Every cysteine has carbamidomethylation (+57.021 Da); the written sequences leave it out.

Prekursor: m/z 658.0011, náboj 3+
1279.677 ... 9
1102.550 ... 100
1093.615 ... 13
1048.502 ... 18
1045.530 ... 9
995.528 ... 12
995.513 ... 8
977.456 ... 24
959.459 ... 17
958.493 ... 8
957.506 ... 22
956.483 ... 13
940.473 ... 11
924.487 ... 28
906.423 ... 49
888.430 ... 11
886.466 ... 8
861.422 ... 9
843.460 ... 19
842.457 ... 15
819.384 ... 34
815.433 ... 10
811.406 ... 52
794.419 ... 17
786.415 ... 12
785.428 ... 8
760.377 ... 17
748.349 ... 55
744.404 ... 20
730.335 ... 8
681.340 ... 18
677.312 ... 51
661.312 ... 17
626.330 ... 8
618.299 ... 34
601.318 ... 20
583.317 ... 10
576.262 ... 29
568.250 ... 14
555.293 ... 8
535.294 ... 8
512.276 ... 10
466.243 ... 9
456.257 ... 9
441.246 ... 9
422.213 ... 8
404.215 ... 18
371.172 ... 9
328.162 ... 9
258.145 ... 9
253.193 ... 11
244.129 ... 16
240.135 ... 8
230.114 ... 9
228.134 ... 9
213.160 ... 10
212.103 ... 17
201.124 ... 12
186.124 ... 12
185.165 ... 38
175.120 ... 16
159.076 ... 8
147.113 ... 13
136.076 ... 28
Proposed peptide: AALGGAAAGGGGLAASAATGDGAEK
Confidence: fairly high
Could also be: none
Modified residues: none
Elemental formula: C80H134N26O32
Mass error: +8.0 ppm
Intensity explained: 42%
Backbone bonds with an ion: 13 of 24
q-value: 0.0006
Residues the ladder does not order: A1-A6, G20-D21, G22-E24
Fragment assignments: 748.349 (y8); 811.406 (b12); 677.312 (y7); 906.423 (y10); 819.384 (y9); 576.262 (y6); 924.487 (b13); 977.456 (y11); 404.215 (y4); 1048.502 (y12); 212.103 (AAS-H2O internal); 244.129 (AAT internal); 147.113 (y1); 995.528 (b14); 583.317 (b8); 512.276 (b7); 441.246 (b6); 258.145 (y2-H2O); 228.134 (LGG internal); 230.114 (AAS internal); 730.335 (y8-H2O)

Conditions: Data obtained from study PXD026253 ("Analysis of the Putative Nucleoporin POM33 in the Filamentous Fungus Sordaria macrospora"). Origin (species): Sordaria macrospora. Experimental condition: material: mycelium; medium: biomalt maize medium (BMM), liquid; time: 3 days growth; extract: anti-TagRFP-T pulldown, in-gel tryptic digest. Digestion enzyme: trypsin. These spectra were measured on Q Exactive HF. Fragment m/z values are singly charged equivalents where a charge could be assigned, and as recorded otherwise.